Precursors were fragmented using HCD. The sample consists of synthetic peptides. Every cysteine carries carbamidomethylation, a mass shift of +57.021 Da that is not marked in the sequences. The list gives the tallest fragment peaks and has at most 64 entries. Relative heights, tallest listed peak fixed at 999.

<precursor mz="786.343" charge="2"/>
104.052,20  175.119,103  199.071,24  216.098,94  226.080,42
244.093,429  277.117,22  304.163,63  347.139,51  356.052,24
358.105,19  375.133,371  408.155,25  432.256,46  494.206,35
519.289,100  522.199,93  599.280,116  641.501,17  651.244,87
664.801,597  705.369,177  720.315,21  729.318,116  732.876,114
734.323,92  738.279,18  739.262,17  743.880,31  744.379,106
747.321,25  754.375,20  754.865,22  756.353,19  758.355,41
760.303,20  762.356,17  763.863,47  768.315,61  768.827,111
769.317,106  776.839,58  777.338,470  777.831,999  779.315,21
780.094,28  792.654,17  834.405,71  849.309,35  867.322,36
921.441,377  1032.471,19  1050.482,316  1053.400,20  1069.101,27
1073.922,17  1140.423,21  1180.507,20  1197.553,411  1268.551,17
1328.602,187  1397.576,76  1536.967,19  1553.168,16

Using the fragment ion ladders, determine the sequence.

The neutral mass of the precursor (m/z 786.343, 2+) is 1570.671 Da.

Beginning at water plus a proton (19.018), read the y ions from the C-terminus:
y1 175.119: +156.101 = R
y2 304.163: +129.044 = E
y3 432.256: +128.093 = K
y4 519.289: +87.033 = S
y5 705.369: +186.080 = W
y6 834.405: +129.036 = E
y7 921.441: +87.036 = S
y8 1050.482: +129.041 = E
y9 1197.553: +147.071 = F
y10 1328.602: +131.049 = M
Difference between MH+ and the last y ion: 243.08 = a gap, perhaps D + Q, or E + N

The b ladder begins at 1.007 (a proton) and is read from the N-terminus:
b2 244.093: +243.086 = a gap, perhaps D + Q, or E + N, or G + W
b3 375.133: +131.040 = M
b4 522.199: +147.066 = F
b5 651.244: +129.045 = E
b6 738.279: +87.035 = S
b7 867.322: +129.043 = E
b8 1053.400: +186.078 = W
b9 1140.423: +87.023 = S
b11 1397.576: +257.153 = a gap, perhaps E + K, or R + T
Last b ion to whole peptide (MH+, less water): 156.09 = R

What the steps support is <243.086>MFESEWSKER; they leave the rest open.

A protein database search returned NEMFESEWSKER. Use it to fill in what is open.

243.086 Da is NE, whose residues add up to 243.086.
Whole peptide: calculated 1570.672 Da, measured 1570.671.

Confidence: firm, 99%
Interpreted peaks:
- 175.119: y1
- 304.163: y2
- 432.256: y3
- 519.289: y4
- 705.369: y5
- 834.405: y6
- 921.441: y7
- 1050.482: y8
- 1197.553: y9
- 599.280: y9²⁺
- 1328.602: y10
- 664.801: y10²⁺
- 729.318: y11²⁺
- 244.093: b2
- 375.133: b3
- 522.199: b4
- 651.244: b5
- 738.279: b6
- 867.322: b7
- 1053.400: b8
- 1140.423: b9
- 1397.576: b11
- 1032.471: y8-H2O
- 720.315: y11-H2O²⁺
- 226.080: b2-H2O
- 358.105: b3-NH3
- 849.309: b7-H2O
- 216.098: a2
- 347.139: a3
- 494.206: a4
- 777.338: prec-H2O²⁺
- 777.831: prec-NH3²⁺
- 277.117: internal FE
- 104.052: M immonium